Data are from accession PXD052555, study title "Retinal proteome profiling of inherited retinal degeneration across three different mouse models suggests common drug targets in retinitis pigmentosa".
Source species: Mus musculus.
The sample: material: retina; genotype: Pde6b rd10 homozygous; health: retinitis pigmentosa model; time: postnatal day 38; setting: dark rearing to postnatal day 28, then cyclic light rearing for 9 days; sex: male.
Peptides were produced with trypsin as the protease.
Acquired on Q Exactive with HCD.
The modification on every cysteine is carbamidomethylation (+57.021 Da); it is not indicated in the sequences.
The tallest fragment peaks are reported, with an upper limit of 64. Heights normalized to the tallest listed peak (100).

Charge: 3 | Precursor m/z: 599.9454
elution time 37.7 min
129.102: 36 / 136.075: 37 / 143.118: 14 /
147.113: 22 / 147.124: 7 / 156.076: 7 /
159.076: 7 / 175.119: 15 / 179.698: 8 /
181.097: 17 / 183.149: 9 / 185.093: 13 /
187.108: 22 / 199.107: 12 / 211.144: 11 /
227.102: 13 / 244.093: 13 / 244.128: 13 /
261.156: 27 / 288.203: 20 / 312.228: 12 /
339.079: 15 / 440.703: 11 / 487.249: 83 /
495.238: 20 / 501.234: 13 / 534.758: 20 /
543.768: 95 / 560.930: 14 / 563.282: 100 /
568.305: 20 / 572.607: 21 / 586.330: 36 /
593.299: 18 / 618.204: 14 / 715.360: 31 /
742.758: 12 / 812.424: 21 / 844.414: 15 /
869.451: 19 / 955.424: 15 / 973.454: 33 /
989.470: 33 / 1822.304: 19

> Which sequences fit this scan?
EPKPEPM(ox)EEDLPENK
Reliability: near certain, 99%

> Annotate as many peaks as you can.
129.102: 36 y1-H2O / 136.075: 37 ? / 143.118: 14 ? /
147.113: 22 y1 / 147.124: 7 ? / 156.076: 7 ? /
159.076: 7 ? / 175.119: 15 ? / 179.698: 8 ? /
181.097: 17 ? / 183.149: 9 ? / 185.093: 13 ? /
187.108: 22 ? / 199.107: 12 a2 / 211.144: 11 ? /
227.102: 13 b2 / 244.093: 13 ? / 244.128: 13 y4²⁺ /
261.156: 27 y2 / 288.203: 20 ? / 312.228: 12 ? /
339.079: 15 ? / 440.703: 11 ? / 487.249: 83 y4 /
495.238: 20 ? / 501.234: 13 ? / 534.758: 20 ? /
543.768: 95 ? / 560.930: 14 ? / 563.282: 100 b5-H2O /
568.305: 20 ? / 572.607: 21 ? / 586.330: 36 ? /
593.299: 18 ? / 618.204: 14 int PM(ox)EED / 715.360: 31 y6 /
742.758: 12 ? / 812.424: 21 ? / 844.414: 15 y7 /
869.451: 19 ? / 955.424: 15 y8-H2O / 973.454: 33 y8 /
989.470: 33 ? / 1822.304: 19 ?

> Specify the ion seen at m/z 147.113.
m/z 147.113 corresponds to y1, i.e. the last residue (K), charge 1+.